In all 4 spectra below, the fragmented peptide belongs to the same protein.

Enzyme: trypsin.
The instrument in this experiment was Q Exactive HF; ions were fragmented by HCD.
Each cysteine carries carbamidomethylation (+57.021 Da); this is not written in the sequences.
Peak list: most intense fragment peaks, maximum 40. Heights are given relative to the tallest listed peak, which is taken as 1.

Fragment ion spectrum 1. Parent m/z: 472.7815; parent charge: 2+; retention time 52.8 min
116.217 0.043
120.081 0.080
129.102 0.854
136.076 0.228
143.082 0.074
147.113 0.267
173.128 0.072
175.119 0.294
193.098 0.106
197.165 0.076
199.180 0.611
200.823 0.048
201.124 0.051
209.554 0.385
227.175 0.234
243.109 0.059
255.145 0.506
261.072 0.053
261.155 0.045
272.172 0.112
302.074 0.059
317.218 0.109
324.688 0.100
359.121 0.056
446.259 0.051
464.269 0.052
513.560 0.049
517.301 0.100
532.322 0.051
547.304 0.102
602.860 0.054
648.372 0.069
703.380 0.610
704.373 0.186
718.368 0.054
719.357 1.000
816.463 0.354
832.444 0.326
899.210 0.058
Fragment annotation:
| m/z | ion |
|---|---|
| 129.102 | y1-18 |
| 147.113 | y1 |
| 317.218 | y3 |
| 446.259 | y4 |
| 464.269 | precursor-17^2 |
| 517.301 | y5 |
| 703.380 | y6 |
| 816.463 | y7 |
Candidate: KLWAEGLK - 99%

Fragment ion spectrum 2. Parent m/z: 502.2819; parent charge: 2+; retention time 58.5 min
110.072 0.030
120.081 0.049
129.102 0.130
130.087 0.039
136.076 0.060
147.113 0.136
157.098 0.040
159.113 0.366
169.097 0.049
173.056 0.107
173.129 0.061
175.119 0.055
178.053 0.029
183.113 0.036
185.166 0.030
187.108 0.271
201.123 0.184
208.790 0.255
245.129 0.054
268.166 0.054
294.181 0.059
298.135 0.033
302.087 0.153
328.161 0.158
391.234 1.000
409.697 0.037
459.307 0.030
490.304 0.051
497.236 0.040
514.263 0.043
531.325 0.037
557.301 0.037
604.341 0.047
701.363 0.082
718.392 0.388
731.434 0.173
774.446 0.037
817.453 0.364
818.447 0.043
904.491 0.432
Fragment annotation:
| m/z | ion |
|---|---|
| 120.081 | imm. F |
| 129.102 | y1-18 |
| 130.087 | y1-17 |
| 147.113 | y1 |
| 159.113 | a2 |
| 169.097 | b2-18 |
| 187.108 | b2 |
| 245.129 | int. PF |
| 268.166 | b3-18 |
| 294.181 | y2 |
| 328.161 | int. VNN |
| 391.234 | y3 |
| 490.304 | y4 |
| 497.236 | b5-17 |
| 514.263 | b5 |
| 604.341 | y5 |
| 701.363 | y6-17 |
| 718.392 | y6 |
| 817.453 | y7 |
| 904.491 | y8 |
Candidate: VSVNNVPFK - 99%

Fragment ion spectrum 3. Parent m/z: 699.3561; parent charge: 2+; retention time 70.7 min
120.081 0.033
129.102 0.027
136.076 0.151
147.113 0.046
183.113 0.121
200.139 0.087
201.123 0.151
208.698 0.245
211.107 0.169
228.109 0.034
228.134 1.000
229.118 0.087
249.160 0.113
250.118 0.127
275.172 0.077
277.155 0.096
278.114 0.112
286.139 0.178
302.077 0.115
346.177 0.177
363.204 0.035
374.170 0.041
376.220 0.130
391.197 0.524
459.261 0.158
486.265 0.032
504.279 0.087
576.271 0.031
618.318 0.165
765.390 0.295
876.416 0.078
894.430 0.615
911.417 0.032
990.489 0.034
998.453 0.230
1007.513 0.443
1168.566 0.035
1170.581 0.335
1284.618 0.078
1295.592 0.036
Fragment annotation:
| m/z | ion |
|---|---|
| 120.081 | imm. F |
| 129.102 | y1-18 |
| 136.076 | imm. Y |
| 147.113 | y1 |
| 200.139 | a2 |
| 211.107 | b2-17 |
| 228.134 | b2 |
| 249.160 | int. YL-28 |
| 250.118 | int. NY-28 |
| 275.172 | y2 |
| 277.155 | int. YL |
| 278.114 | int. NY |
| 363.204 | a3 |
| 374.170 | b3-17 |
| 376.220 | y3 |
| 391.197 | b3 |
| 486.265 | b4-18 |
| 504.279 | b4 |
| 618.318 | y5 |
| 765.390 | y6 |
| 876.416 | b7-18 |
| 894.430 | b7 |
| 990.489 | y8-17 |
| 1007.513 | y8 |
| 1170.581 | y9 |
| 1284.618 | y10 |
Candidate: INYLEFNQTQK - 99%

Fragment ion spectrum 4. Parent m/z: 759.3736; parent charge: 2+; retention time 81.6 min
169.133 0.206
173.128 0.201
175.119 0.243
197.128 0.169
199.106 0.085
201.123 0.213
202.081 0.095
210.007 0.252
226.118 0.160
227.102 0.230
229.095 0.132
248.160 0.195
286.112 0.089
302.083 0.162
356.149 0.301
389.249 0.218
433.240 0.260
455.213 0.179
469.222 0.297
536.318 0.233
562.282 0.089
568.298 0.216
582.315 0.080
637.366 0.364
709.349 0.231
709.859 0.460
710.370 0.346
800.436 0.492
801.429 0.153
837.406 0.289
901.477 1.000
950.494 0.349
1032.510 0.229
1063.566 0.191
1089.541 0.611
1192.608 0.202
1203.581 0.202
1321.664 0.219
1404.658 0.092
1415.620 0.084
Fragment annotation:
| m/z | ion |
|---|---|
| 173.128 | a2 |
| 175.119 | y1 |
| 201.123 | b2 |
| 202.081 | int. SN |
| 229.095 | int. NN |
| 286.112 | int. NNG |
| 389.249 | y3 |
| 536.318 | y4 |
| 637.366 | y5 |
| 800.436 | y6 |
| 901.477 | y7 |
| 1032.510 | y8 |
| 1089.541 | y9 |
| 1203.581 | y10 |
| 1404.658 | y12 |
Candidate: ISNNGMTYTFTLR - 99%
Further peaks fit a co-eluting peptide: VPEELLQFEGQTK, charge 2, m/z 759.40; its peaks: b2 197.128, y2 248.160, y4 433.240, b4 455.213, y5 562.282, b5 568.298, y6 709.349, y7 837.406, y8 950.494, y11 1321.664

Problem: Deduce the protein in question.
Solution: Peptide ABC transporter substrate-binding protein (BSQ49_11180, A0A3S6QWT5, Liquorilactobacillus hordei).

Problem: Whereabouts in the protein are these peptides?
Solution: ISNNGMTYTFTLR (87-99), INYLEFNQTQK (290-300), KLWAEGLK (367-374), VSVNNVPFK (413-421).

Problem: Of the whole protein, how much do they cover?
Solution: 8% of the protein: 41 of 540 residues.